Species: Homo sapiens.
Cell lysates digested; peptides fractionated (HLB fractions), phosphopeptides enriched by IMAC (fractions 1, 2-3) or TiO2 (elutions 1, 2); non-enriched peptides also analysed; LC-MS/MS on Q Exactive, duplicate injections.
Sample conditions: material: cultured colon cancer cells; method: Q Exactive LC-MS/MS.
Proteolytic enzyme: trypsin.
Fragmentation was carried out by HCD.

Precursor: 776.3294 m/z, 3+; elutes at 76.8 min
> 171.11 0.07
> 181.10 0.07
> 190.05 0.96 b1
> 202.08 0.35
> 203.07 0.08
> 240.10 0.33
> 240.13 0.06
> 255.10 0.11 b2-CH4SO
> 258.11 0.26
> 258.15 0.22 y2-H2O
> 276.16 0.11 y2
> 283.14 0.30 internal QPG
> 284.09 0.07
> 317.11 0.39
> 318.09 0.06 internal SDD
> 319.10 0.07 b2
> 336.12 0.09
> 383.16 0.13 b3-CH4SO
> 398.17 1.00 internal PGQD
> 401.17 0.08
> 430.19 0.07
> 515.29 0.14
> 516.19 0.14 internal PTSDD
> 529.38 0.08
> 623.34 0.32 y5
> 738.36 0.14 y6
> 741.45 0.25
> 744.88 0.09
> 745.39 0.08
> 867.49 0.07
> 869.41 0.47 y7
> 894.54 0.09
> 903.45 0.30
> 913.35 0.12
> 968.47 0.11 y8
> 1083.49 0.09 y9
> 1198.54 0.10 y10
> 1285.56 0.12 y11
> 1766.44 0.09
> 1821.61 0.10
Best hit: (ac)-M(ox)EQPGQDPTSDDVMDSFLEK
Match probability: 0.99
Molecular formula: C96H147N23O40S2
Monoisotopic mass: 2325.9617 Da
Mass error: +2.0 ppm
Matched intensity: 57%
From protein: Tetratricopeptide repeat protein 4 (TTC4, O95801)
Residues: 1-20
Stretches of unproven order: Q3-T9, S16-L18, E19-K20